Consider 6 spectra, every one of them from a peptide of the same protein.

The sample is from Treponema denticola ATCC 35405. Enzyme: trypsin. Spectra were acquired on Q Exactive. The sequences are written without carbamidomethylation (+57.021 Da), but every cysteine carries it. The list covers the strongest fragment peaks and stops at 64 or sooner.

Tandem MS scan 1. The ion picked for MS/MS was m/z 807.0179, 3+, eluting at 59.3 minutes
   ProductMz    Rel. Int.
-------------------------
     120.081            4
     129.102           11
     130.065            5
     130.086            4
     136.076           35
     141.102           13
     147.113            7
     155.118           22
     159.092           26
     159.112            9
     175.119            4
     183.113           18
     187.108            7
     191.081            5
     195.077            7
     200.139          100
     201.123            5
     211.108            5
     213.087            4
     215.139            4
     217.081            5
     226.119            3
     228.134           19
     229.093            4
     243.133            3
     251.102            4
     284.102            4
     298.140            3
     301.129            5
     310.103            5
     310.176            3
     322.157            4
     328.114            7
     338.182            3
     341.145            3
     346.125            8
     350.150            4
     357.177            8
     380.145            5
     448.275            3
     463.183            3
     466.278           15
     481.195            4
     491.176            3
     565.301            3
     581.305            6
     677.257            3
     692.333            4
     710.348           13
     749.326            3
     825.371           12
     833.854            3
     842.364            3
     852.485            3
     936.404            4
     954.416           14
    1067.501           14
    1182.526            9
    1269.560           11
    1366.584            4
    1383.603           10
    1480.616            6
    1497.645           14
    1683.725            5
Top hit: NIETDYWNNSDIEDEDRYK - 99%
Marked peaks: 147.113 -> y1 | 310.176 -> y2 | 466.278 -> y3 | 581.305 -> y4 | 710.348 -> y5 | 825.371 -> y6 | 954.416 -> y7 | 1067.501 -> y8 | 1182.526 -> y9 | 1269.560 -> y10 | 1383.603 -> y11 | 1497.645 -> y12 | 749.326 -> y12^2+ | 1683.725 -> y13 | 842.364 -> y13^2+ | 228.134 -> b2 | 357.177 -> b3 | 129.102 -> y1-H2O | 130.086 -> y1-NH3 | 692.333 -> y5-H2O | 936.404 -> y7-H2O | 1366.584 -> y11-NH3 | 1480.616 -> y12-NH3 | 833.854 -> y13-NH3^2+ | 211.108 -> b2-NH3 | 200.139 -> a2 | 215.139 -> int(IE-CO) | 217.081 -> int(TD) | 229.093 -> int(NN) | 243.133 -> int(IE) | 301.129 -> int(WN) | 322.157 -> int(YW-CO) | 328.114 -> int(ETD-H2O) | 346.125 -> int(ETD) | 350.150 -> int(YW) | 380.145 -> int(TDY) | 136.076 -> imm. Y | 159.092 -> imm. W

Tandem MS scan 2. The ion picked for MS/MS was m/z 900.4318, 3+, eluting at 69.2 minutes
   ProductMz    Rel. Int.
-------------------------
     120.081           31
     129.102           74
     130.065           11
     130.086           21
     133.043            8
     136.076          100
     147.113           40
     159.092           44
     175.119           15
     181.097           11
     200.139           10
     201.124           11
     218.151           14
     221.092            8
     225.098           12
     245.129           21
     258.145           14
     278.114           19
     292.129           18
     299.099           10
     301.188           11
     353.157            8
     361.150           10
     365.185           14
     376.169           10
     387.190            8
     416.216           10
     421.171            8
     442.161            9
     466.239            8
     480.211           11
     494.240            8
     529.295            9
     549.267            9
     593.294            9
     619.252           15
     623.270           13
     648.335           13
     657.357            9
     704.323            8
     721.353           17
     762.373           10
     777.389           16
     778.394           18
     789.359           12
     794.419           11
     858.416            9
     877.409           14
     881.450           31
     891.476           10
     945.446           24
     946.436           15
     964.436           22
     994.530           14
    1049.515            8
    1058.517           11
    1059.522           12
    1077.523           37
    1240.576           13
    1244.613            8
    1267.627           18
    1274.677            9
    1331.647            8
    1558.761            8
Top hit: KAGYEVNDSIYQSWLSHQIDM[+15.9949]AK - 99%
Marked peaks: 147.113 -> y1 | 218.151 -> y2 | 365.185 -> y3 | 480.211 -> y4 | 593.294 -> y5 | 721.353 -> y6 | 858.416 -> y7 | 945.446 -> y8 | 1058.517 -> y9 | 1244.613 -> y10 | 1331.647 -> y11 | 200.139 -> b2 | 549.267 -> b5 | 648.335 -> b6 | 762.373 -> b7 | 877.409 -> b8 | 964.436 -> b9 | 1077.523 -> b10 | 1240.576 -> b11 | 129.102 -> y1-H2O | 130.086 -> y1-NH3 | 201.124 -> y2-NH3 | 301.188 -> y3-CH4SO | 416.216 -> y4-CH4SO | 529.295 -> y5-CH4SO | 657.357 -> y6-CH4SO | 704.323 -> y6-NH3 | 794.419 -> y7-CH4SO | 881.450 -> y8-CH4SO | 994.530 -> y9-CH4SO | 1558.761 -> y13-CH4SO | 120.081 -> b3-H2O^2+ | 946.436 -> b9-H2O | 1059.522 -> b10-H2O | 221.092 -> int(GY) | 225.098 -> int(SH) | 292.129 -> int(YQ) | 353.157 -> int(SHQ) | 421.171 -> int(AGYE) | 466.239 -> int(LSHQ) | 136.076 -> imm. Y | 159.092 -> imm. W

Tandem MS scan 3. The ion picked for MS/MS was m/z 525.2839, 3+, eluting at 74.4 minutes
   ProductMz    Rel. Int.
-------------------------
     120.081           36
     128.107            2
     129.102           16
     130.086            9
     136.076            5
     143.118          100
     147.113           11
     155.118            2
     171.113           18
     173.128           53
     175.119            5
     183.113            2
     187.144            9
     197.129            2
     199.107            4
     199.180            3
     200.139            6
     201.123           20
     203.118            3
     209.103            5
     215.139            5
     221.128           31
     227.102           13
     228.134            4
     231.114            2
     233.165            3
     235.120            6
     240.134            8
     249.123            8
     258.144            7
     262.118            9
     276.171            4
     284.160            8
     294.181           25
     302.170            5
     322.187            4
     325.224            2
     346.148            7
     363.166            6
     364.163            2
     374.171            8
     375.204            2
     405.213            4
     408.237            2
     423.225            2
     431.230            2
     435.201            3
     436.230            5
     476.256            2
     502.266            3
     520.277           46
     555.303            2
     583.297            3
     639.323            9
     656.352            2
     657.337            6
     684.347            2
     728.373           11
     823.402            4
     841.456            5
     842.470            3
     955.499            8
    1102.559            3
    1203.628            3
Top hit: GISLTFNIAHPEFK - 99%
Marked peaks: 147.113 -> y1 | 294.181 -> y2 | 423.225 -> y3 | 520.277 -> y4 | 657.337 -> y5 | 728.373 -> y6 | 841.456 -> y7 | 955.499 -> y8 | 1102.559 -> y9 | 1203.628 -> y10 | 171.113 -> b2 | 258.144 -> b3 | 129.102 -> y1-H2O | 130.086 -> y1-NH3 | 276.171 -> y2-H2O | 405.213 -> y3-H2O | 502.266 -> y4-H2O | 639.323 -> y5-H2O | 240.134 -> b3-H2O | 143.118 -> a2 | 173.128 -> int(IS-CO) | 183.113 -> int(IS-H2O) | 187.144 -> int(LT-CO) | 197.129 -> int(LT-H2O) | 199.107 -> int(PE-CO) | 200.139 -> int(NI-CO) | 201.123 -> int(IS) | 209.103 -> int(AH) | 215.139 -> int(LT) | 221.128 -> int(TF-CO) | 227.102 -> int(PE) | 228.134 -> int(NI) | 231.114 -> int(TF-H2O) | 235.120 -> int(HP) | 249.123 -> int(TF) | 262.118 -> int(FN) | 284.160 -> int(SLT-H2O) | 302.170 -> int(SLT) | 322.187 -> int(IAH) | 346.148 -> int(HPE-H2O) | 363.166 -> int(TFN) | 364.163 -> int(HPE) | 374.171 -> int(PEF) | 375.204 -> int(FNI) | 435.201 -> int(AHPE) | 436.230 -> int(NIAH) | 120.081 -> imm. F

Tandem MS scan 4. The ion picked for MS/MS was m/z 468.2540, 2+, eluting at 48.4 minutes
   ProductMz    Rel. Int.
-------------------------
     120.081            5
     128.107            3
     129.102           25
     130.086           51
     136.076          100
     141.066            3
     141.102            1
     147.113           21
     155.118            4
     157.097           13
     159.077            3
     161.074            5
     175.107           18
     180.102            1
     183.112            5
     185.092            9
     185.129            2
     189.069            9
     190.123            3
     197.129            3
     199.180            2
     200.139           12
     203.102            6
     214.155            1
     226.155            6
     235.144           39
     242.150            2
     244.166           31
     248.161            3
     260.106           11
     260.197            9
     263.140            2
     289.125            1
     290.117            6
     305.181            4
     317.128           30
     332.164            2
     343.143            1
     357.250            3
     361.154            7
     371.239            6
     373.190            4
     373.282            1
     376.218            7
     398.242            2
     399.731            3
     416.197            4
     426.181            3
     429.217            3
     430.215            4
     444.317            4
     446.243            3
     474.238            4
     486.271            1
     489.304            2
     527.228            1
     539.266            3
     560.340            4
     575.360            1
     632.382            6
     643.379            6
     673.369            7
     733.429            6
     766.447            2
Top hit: YVGMQIPK - 90%
Marked peaks: 147.113 -> y1 | 244.166 -> y2 | 357.250 -> y3 | 673.369 -> y6 | 263.140 -> b2 | 129.102 -> y1-H2O | 130.086 -> y1-NH3 | 226.155 -> y2-H2O | 235.144 -> a2 | 157.097 -> int(VG) | 161.074 -> int(GM-CO) | 189.069 -> int(GM) | 214.155 -> int(QI-CO) | 242.150 -> int(QI) | 260.106 -> int(MQ) | 317.128 -> int(GMQ) | 373.190 -> int(MQI) | 416.197 -> int(VGMQ) | 430.215 -> int(GMQI) | 136.076 -> imm. Y
Apparently also in the isolation window: TTTGMALLK, 2+, precursor 468.27. Ions: 203.102 -> b2 | 260.197 -> y2 | 373.282 -> y3 | 444.317 -> y4 | 575.360 -> y5 | 632.382 -> y6 | 733.429 -> y7

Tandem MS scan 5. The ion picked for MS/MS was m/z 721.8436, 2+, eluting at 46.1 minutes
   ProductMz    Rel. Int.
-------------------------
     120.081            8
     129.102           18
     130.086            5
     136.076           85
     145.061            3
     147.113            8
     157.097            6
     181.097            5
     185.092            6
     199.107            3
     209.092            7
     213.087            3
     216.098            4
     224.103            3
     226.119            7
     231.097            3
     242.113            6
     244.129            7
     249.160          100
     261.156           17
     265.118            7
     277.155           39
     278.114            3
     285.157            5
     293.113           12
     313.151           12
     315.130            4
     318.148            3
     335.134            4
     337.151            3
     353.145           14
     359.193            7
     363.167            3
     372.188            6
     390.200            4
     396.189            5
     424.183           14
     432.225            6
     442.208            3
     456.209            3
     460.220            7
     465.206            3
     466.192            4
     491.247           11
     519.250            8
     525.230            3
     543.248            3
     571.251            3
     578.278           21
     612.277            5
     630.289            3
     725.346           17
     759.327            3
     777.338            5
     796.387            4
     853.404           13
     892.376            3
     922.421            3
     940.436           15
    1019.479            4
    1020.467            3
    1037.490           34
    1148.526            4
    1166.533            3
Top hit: IYEPSGAFSTENK - 99%
Marked peaks: 147.113 -> y1 | 261.156 -> y2 | 390.200 -> y3 | 491.247 -> y4 | 578.278 -> y5 | 725.346 -> y6 | 796.387 -> y7 | 853.404 -> y8 | 940.436 -> y9 | 1037.490 -> y10 | 519.250 -> y10^2+ | 1166.533 -> y11 | 277.155 -> b2 | 129.102 -> y1-H2O | 130.086 -> y1-NH3 | 244.129 -> y2-NH3 | 372.188 -> y3-H2O | 922.421 -> y9-H2O | 1019.479 -> y10-H2O | 1020.467 -> y10-NH3 | 1148.526 -> y11-H2O | 249.160 -> a2 | 145.061 -> int(SG) | 157.097 -> int(PS-CO) | 185.092 -> int(PS) | 213.087 -> int(TE-H2O) | 216.098 -> int(SGA) | 224.103 -> int(PSG-H2O) | 231.097 -> int(TE) | 242.113 -> int(PSG) | 265.118 -> int(YE-CO) | 293.113 -> int(YE) | 313.151 -> int(PSGA) | 363.167 -> int(SGAF) | 460.220 -> int(PSGAF) | 120.081 -> imm. F | 136.076 -> imm. Y

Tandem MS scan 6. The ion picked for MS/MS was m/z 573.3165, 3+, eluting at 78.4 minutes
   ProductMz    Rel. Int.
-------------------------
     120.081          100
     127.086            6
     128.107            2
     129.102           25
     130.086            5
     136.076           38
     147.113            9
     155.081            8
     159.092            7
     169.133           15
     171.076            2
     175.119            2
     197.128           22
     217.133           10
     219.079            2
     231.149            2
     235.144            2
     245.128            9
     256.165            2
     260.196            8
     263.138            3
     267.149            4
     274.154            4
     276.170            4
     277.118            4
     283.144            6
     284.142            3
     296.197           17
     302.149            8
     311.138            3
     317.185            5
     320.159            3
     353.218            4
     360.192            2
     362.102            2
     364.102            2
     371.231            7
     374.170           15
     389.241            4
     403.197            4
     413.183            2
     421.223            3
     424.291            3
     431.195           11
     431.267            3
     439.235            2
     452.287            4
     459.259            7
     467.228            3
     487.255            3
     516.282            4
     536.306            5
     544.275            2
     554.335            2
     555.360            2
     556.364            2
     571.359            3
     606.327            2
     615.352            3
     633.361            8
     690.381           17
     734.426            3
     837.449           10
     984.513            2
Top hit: FKPVVYFFGPFEIK - 99%
Marked peaks: 147.113 -> y1 | 260.196 -> y2 | 389.241 -> y3 | 536.306 -> y4 | 633.361 -> y5 | 317.185 -> y5^2+ | 690.381 -> y6 | 837.449 -> y7 | 984.513 -> y8 | 276.170 -> b2 | 571.359 -> b5 | 734.426 -> b6 | 129.102 -> y1-H2O | 130.086 -> y1-NH3 | 371.231 -> y3-H2O | 615.352 -> y5-H2O | 554.335 -> b5-NH3 | 127.086 -> int(GP-CO) | 155.081 -> int(GP) | 169.133 -> int(PV-CO) | 197.128 -> int(PV) | 217.133 -> int(PF-CO) | 235.144 -> int(VY-CO) | 245.128 -> int(PF) | 263.138 -> int(VY) | 277.118 -> int(FE) | 283.144 -> int(YF-CO) | 296.197 -> int(PVV) | 302.149 -> int(FGP) | 311.138 -> int(YF) | 374.170 -> int(PFE) | 424.291 -> int(KPVV) | 431.195 -> int(GPFE) | 459.259 -> int(PVVY) | 487.255 -> int(PFEI) | 606.327 -> int(PVVYF) | 120.081 -> imm. F | 136.076 -> imm. Y

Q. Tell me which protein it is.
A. Alpha-2-macroglobulin family protein (TDE_2137, Q73KT0).